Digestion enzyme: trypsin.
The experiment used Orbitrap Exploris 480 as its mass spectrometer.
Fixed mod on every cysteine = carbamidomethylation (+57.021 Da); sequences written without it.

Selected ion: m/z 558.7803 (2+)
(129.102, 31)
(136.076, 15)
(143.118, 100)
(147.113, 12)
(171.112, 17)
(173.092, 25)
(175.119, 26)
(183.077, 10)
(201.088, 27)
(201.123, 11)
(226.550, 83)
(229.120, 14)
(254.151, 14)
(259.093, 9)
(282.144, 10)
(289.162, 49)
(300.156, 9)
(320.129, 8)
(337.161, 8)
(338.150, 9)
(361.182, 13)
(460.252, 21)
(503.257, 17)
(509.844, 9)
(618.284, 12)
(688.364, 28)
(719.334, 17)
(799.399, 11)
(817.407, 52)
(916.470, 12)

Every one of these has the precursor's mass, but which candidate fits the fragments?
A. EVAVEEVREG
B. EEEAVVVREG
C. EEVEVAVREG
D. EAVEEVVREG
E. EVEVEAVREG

D, namely EAVEEVVREG. The number of matched b and y ions is 5 for A, 3 for B, 3 for C, 7 for D and 3 for E.

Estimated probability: 0.99
Labelled peaks: 173.092: a2, 183.077: b2-18, 201.088: b2, 282.144: b3-18, 300.156: b3, 361.182: y3, 460.252: y4, 688.364: y6, 799.399: y7-18, 817.407: y7, 916.470: y8